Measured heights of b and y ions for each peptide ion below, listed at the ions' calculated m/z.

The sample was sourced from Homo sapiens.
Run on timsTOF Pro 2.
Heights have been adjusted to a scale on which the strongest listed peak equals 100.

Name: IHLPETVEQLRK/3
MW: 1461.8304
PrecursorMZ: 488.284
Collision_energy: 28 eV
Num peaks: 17
251.150 35 b2
364.234 17 b3
386.737 40 y6(2+)
460.248 31 b8(2+)
501.783 35 y8(2+)
544.357 21 y4
550.309 100 y9(2+)
590.330 18 b5
606.851 69 y10(2+)
673.399 45 y5
675.380 35 y11(2+)
691.377 20 b6
772.468 33 y6
873.515 21 y7
919.488 34 b8
1002.558 22 y8
1099.611 11 y9

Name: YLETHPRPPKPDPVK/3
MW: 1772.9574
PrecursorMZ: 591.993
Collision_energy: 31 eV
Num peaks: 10
343.234 41 y3
406.197 54 b3
555.314 63 y5
565.838 54 y10(2+)
634.367 64 y11(2+)
684.891 46 y12(2+)
749.412 100 y13(2+)
805.954 75 y14(2+)
877.514 34 y8
1033.615 36 y9

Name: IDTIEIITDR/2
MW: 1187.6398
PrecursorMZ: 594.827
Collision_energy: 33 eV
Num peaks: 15
229.118 8 b2
290.146 3 y2
330.166 15 b3
391.194 15 y3
443.250 5 b4
504.278 27 y4
572.293 11 b5
617.362 45 y5
685.377 7 b6
746.404 100 y6
798.461 2 b7
859.488 19 y7
960.536 26 y8
1014.535 1 b9
1075.563 20 y9

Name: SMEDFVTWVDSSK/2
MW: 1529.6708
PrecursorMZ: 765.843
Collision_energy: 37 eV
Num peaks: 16
219.080 45 b2
321.177 52 y3
348.122 15 b3
436.204 96 y4
463.149 84 b4
535.272 100 y5
610.218 34 b5
709.286 40 b6
721.352 42 y6
810.334 29 b7
822.399 95 y7
921.468 57 y8
996.413 69 b8
1068.536 25 y9
1183.563 58 y10
1312.606 44 y11

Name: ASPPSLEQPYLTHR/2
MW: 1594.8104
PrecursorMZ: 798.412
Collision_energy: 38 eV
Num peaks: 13
312.178 49 y2
526.310 44 y4
553.298 100 b6
682.341 61 b7
689.373 34 y5
786.426 61 y6
810.399 33 b8
914.484 44 y7
1043.527 28 y8
1183.599 37 b11
1243.643 28 y10
1340.696 7 y11
1437.749 22 y12

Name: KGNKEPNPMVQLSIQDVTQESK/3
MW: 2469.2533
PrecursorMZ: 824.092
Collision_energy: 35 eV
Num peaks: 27
428.262 80 b4
433.230 100 b8(2+)
467.727 92 y8(2+)
491.246 53 y4
524.269 77 y9(2+)
548.284 58 b10(2+)
557.304 55 b5
592.294 60 y5
612.314 67 b11(2+)
654.357 36 b6
668.856 91 b12(2+)
691.362 46 y6
712.372 43 b13(2+)
737.891 78 y13(2+)
768.400 53 b7
768.914 80 b14(2+)
806.389 5 y7
890.457 60 b16(2+)
934.448 82 y8
939.991 83 b17(2+)
1047.532 43 y9
1095.562 41 b10
1119.065 66 b20(2+)
1134.564 60 y10
1247.648 23 y11
1375.706 61 y12
1423.736 65 b13

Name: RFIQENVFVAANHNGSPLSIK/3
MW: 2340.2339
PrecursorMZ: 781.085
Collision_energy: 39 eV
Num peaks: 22
417.261 79 b3
476.764 77 y9(2+)
517.775 73 b8(2+)
533.786 38 y10(2+)
557.366 47 y5
567.309 100 b9(2+)
701.419 54 y7
763.897 53 b13(2+)
788.405 65 b6
815.462 80 y8
834.447 40 y16(2+)
849.429 82 b15(2+)
887.473 49 b7
892.945 89 b16(2+)
998.013 41 b18(2+)
1034.542 44 b8
1041.529 93 b19(2+)
1066.564 6 y10
1133.610 15 b9
1137.601 32 y11
1389.727 38 b12
1454.775 29 y14

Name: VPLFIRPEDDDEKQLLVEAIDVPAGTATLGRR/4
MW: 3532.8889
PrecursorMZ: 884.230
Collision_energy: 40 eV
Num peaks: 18
197.128 98 b2
457.281 24 b4
534.298 76 b9(2+)
549.823 4 y11(2+)
591.811 100 b10(2+)
663.878 46 y13(2+)
699.397 72 y14(2+)
726.466 32 b6
763.918 57 y15(2+)
777.894 79 b13(2+)
813.452 67 y16(2+)
898.465 52 b15(2+)
926.536 64 y18(2+)
955.007 61 b16(2+)
990.565 45 y19(2+)
1067.588 34 b9
1297.642 34 b11
1426.685 41 b12